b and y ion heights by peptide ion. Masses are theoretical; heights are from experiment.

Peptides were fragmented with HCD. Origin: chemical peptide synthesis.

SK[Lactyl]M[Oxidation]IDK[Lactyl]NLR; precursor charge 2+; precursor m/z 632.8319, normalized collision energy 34
175.119 575 y1
288.155 999 b2
288.203 135 y2
402.246 133 y3
435.191 185 b3
548.275 81 b4
602.362 448 y4
717.389 611 y5
830.473 626 y6
977.508 289 y7

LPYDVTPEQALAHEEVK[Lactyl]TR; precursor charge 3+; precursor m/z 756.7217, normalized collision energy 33
175.119 273 y1
211.144 308 b2
374.207 35 b3
476.283 238 y3
485.751 158 y7 2+
489.234 246 b4
521.270 70 y8 2+
575.351 113 y4
588.303 50 b5
613.330 44 y10 2+
677.360 99 y11 2+
689.350 64 b6
704.394 318 y5
741.881 72 y12 2+
790.407 999 y13 2+
833.436 475 y6
840.931 497 y14 2+
890.465 294 y15 2+
947.979 322 y16 2+
970.495 531 y7
1029.510 250 y17 2+
1041.532 468 y8
1114.542 250 b10
1154.616 227 y9
1225.654 150 y10
1227.626 146 b11
1353.712 108 y11
1579.807 270 y13

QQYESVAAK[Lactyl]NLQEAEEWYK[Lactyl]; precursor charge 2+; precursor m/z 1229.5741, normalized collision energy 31
257.124 966 b2
420.188 430 b3
549.230 346 b4
636.262 97 b5
735.331 457 b6
806.368 320 b7
826.362 130 y5
877.405 246 b8
1026.442 377 y7
1154.500 999 y8
1165.545 315 y18 2+
1191.564 126 b10
1267.584 421 y9
1304.648 95 b11
1381.627 865 y10
1581.743 188 y11
1652.780 490 y12
1723.817 804 y13
1890.872 145 b16
1909.918 384 y15

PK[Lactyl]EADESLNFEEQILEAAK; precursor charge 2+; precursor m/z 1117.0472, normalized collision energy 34
147.113 173 y1
218.150 186 y2
289.187 308 y3
298.176 999 b2
418.230 302 y4
427.219 734 b3
498.256 265 b4
528.746 34 b9 2+
531.314 419 y5
602.280 89 b10 2+
613.283 433 b5
644.398 154 y6
666.801 52 b11 2+
742.325 165 b6
772.456 112 y7
829.357 117 b7
851.894 35 b14 2+
901.499 102 y8
942.441 69 b8
968.463 32 y17 2+
1030.542 119 y9
1056.484 216 b9
1177.610 179 y10
1203.553 97 b10
1291.653 217 y11
1332.595 41 b11
1404.737 86 y12
1461.638 34 b12
1491.769 125 y13
1589.697 58 b13
1620.812 88 y14
1735.839 62 y15
1806.876 80 y16
1935.918 67 y17

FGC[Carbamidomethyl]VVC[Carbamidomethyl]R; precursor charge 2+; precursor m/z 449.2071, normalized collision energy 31
175.119 377 y1
205.097 270 b2
335.150 250 y2
347.162 108 y5 2+
365.128 327 b3
434.218 794 y3
464.196 61 b4
533.286 682 y4
563.265 18 b5
693.317 545 y5
750.339 999 y6

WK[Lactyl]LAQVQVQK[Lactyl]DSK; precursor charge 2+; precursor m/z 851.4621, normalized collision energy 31
147.113 121 y1
234.145 246 y2
349.172 133 y3
387.203 999 b2
500.287 493 b3
513.293 26 b8 2+
549.288 222 y4
571.324 87 b4
677.346 258 y5
699.382 74 b5
776.415 247 y6
778.409 15 b12 2+
798.451 4 b6
904.473 263 y7
1003.542 270 y8
1131.600 148 y9
1153.636 12 b9
1202.638 370 y10
1315.722 552 y11
1353.753 15 b10
1515.838 30 y12

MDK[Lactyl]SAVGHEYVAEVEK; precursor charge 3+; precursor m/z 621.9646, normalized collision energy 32
147.113 538 y1
247.075 452 b2
276.155 466 y2
288.155 62 y5 2+
337.690 5 y6 2+
375.224 380 y3
381.179 4 b7 2+
447.191 468 b3
449.708 73 b8 2+
504.266 138 y4
514.229 38 b9 2+
552.272 232 y9 2+
575.304 401 y5
580.783 451 y10 2+
595.761 55 b10 2+
605.260 76 b5
630.317 328 y11 2+
645.295 81 b11 2+
665.836 360 y12 2+
674.372 236 y6
680.814 46 b12 2+
704.328 10 b6
709.352 999 y13 2+
745.335 33 b13 2+
761.350 12 b7
809.410 498 y14 2+
837.435 360 y7
866.923 831 y15 2+
898.409 37 b8
966.478 397 y8
1027.451 31 b9
1103.537 127 y9
1160.558 368 y10
1190.515 27 b10
1259.627 65 y11
1289.583 10 b11
1330.664 57 y12
1360.620 44 b12
1417.696 50 y13
1489.663 46 b13

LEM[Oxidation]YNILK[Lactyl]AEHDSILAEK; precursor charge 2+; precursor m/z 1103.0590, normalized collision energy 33
147.113 374 y1
243.134 434 b2
276.155 281 y2
347.193 577 y3
390.169 699 b3
460.277 561 y4
553.233 139 b4
573.361 97 y5
660.393 375 y6
667.276 380 b5
713.383 59 y12 2+
775.420 214 y7
780.360 294 b6
826.946 81 y14 2+
893.444 57 b7
908.478 81 y15 2+
912.479 492 y8
1041.521 409 y9
1112.558 999 y10
1312.674 917 y11
1425.758 964 y12
1538.842 189 y13
1632.757 39 b13
1652.885 191 y14
1815.949 100 y15

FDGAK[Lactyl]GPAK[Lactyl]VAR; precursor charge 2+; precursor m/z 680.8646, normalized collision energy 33
175.119 89 y1
246.156 68 y2
263.103 85 b2
320.124 175 b3
345.224 74 y3
357.219 32 y6 2+
385.730 12 y7 2+
391.161 41 b4
485.788 69 y8 2+
521.306 5 y9 2+
545.341 39 y4
591.277 14 b5
616.378 27 y5
713.430 336 y6
770.452 999 y7
970.568 340 y8
1041.605 47 y9
1098.627 101 y10
1213.654 39 y11

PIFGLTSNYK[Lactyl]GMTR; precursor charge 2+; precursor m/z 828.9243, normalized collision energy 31
175.119 465 y1
211.144 999 b2
358.213 122 b3
407.207 37 y3
415.234 223 b4
464.229 322 y4
528.318 77 b5
565.269 32 y9 2+
664.345 146 y5
723.856 96 y12 2+
780.398 31 y13 2+
827.408 240 y6
830.441 9 b8
941.451 152 y7
1028.483 550 y8
1129.531 776 y9
1242.615 213 y10
1299.636 496 y11
1446.705 815 y12
1559.789 125 y13

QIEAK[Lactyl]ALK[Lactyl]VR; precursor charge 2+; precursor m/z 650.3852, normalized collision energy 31
175.119 999 y1
242.150 173 b2
274.187 83 y2
321.676 41 b5 2+
357.195 188 b6 2+
371.193 72 b3
442.230 61 b4
465.293 54 y7 2+
474.303 120 y3
586.356 184 y9 2+
587.388 171 y4
642.346 25 b5
658.425 283 y5
826.467 5 b7
858.541 163 y6
929.578 228 y7
1058.620 337 y8

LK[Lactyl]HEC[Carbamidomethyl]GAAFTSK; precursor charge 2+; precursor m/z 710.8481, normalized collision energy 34
147.113 544 y1
234.145 999 y2
314.207 545 b2
335.193 827 y3
451.266 830 b3
482.261 448 y4
553.298 280 y5
580.309 197 b4
624.335 71 y6
681.357 335 y7
797.361 171 b6

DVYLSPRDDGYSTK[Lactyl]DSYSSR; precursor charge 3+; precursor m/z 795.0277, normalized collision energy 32
175.119 281 y1
215.103 886 b2
349.183 58 y3
378.166 374 b3
491.250 34 b4
508.238 147 y8 2+
512.246 131 y4
578.282 30 b5
599.278 395 y5
633.286 129 y10 2+
714.305 647 y6
735.331 57 b13 2+
831.436 47 b7
903.400 321 y15 2+
914.421 108 y7
936.418 62 b16 2+
946.917 999 y16 2+
1003.458 633 y17 2+
1015.469 37 y8
1061.466 116 b18 2+
1084.990 908 y18 2+
1102.501 170 y9
1118.511 51 b10
1134.524 17 y19 2+
1322.586 199 y11